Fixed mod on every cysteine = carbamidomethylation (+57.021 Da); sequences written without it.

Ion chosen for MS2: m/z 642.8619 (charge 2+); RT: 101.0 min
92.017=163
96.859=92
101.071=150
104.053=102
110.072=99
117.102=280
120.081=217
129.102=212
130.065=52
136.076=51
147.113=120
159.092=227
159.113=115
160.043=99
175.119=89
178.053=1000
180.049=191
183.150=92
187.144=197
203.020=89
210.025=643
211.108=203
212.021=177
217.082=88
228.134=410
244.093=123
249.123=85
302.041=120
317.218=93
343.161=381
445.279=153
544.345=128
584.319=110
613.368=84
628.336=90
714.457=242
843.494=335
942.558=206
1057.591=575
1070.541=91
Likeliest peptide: VQDVEGLVQGIK
How sure: 0.99
Alternative assignments: none in contention
Mods: none
Molecular formula: C56H97N15O19
Calculated mass: 1283.7085 Da
Precursor error: +0.6 ppm
Explained intensity: 42%
Order not shown by the fragments: V1-Q2, G6-L7, G10-I11
Marked peaks: immonium Q at 101.071; y1-H2O at 129.102; y1 at 147.113; b2-NH3 at 211.108; b2 at 228.134; y3 at 317.218; b3 at 343.161; y4 at 445.279; y5 at 544.345; y11-H2O²⁺ at 584.319; y7 at 714.457; y8 at 843.494; y9 at 942.558; y10 at 1057.591

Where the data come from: Organism(s): Arabidopsis thaliana. Conditions of this sample: strain: Col-0; material: flower buds. The protease here was trypsin. Run on Q Exactive.